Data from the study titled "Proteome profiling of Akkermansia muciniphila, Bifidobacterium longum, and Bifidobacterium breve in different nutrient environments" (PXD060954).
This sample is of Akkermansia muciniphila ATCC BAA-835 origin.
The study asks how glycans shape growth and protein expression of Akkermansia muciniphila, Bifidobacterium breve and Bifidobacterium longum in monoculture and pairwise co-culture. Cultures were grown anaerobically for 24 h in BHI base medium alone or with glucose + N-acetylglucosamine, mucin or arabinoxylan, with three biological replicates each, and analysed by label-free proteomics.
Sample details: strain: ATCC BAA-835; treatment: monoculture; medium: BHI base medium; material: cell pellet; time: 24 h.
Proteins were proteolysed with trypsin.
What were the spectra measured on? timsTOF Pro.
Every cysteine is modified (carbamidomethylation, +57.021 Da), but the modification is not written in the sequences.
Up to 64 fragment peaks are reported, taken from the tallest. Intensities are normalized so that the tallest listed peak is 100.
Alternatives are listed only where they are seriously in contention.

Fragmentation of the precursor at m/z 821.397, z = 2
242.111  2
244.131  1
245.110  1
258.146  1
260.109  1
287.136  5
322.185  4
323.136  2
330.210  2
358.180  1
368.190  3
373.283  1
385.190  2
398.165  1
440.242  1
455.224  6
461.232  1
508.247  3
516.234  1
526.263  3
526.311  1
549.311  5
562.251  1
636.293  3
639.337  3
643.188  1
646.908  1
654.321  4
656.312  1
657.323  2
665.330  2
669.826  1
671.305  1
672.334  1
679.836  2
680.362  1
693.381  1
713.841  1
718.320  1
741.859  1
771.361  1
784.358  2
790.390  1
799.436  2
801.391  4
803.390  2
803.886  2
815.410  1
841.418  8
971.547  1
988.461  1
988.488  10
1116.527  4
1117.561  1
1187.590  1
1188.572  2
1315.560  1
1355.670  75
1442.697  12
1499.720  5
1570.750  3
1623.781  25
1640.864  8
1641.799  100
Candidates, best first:
- AAGSPAAQFYENLFR (confidence 0.90)
Calculated monoisotopic mass: 1640.7947 Da
Protein: Outer membrane autotransporter barrel domain protein (Amuc_0687, B2UPY9)
Protein positions: 685-699
Organism: Akkermansia muciniphila
Observed mass: 1640.779 Da
Peptide ends: one end was not made by the enzyme
Order not shown by the fragments: P5-A6, Y10-E11, N12-L13, F14-R15
Peak identities:
322.185,y_2+
549.311,y_4+
841.418,y_6+
988.488,y_7+
1116.527,y_8+
1187.590,y_9+
1355.670,y_11+
1442.697,y_12+
1499.720,y_13+
1570.750,y_14+
287.136,b_4+
455.224,b_6+
526.263,b_7+
654.321,b_8+
801.391,b_9+
669.826,y_11-NH3++
741.859,y_13-NH3++
508.247,b_7-H2O+
784.358,b_9-NH3+
1641.799,prec+
242.111,int GSP
368.190,int PAAQ